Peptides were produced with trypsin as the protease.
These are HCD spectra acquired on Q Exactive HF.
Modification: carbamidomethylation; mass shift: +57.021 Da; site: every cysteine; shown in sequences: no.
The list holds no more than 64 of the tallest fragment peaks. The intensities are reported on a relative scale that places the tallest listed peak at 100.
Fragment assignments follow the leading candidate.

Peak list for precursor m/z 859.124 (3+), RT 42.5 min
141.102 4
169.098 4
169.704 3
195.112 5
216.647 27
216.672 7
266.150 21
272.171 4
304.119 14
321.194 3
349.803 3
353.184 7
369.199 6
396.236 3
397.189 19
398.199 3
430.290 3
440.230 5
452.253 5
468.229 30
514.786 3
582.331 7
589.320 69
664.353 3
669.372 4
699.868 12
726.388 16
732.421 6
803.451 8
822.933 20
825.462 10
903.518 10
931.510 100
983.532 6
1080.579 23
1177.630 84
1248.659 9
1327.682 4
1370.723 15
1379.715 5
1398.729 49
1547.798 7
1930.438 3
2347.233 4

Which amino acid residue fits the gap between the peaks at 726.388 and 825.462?
Observed 99.074, residue mass 99.068, matched to valine (V).

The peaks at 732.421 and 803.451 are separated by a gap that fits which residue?
Difference 71.030, in line with alanine (A) (residue mass 71.037).

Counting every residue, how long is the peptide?
The peptide is 28 residues long.

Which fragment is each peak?
b10 (931.51) | y13 (1177.63) | y13++ (589.32) | b15 (1398.73) | internal PPAMA (468.23) | y12 (1080.58) | internal PAP (266.15) | y18++ (822.93) | internal PPAM (397.19) | y8 (726.39) | b15++ (699.87) | a10 (903.52) | y9 (825.46) | y14 (1248.66) | b9 (803.45) | y17 (1547.80) | y6 (582.33) | internal APPS (353.18) | b8 (732.42) | y11 (983.53) | internal PPSAV (452.25) | y15 (1379.72) | internal PP (195.11) | b14 (1327.68) | internal AP (169.10) | y7 (669.37) | internal AP-CO (141.10) | y2 (272.17) | b14++ (664.35) | b11++ (514.79) | b4 (396.24)

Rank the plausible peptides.
AAPRPAPAAQPPAMAPPSAVGSPAAAPR
Conf.: 0.99
Alternative assignments: none found

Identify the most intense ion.
m/z 931.510 is identified as b10, representing the first 10 residues (AAPRPAPAAQ), charge 1+.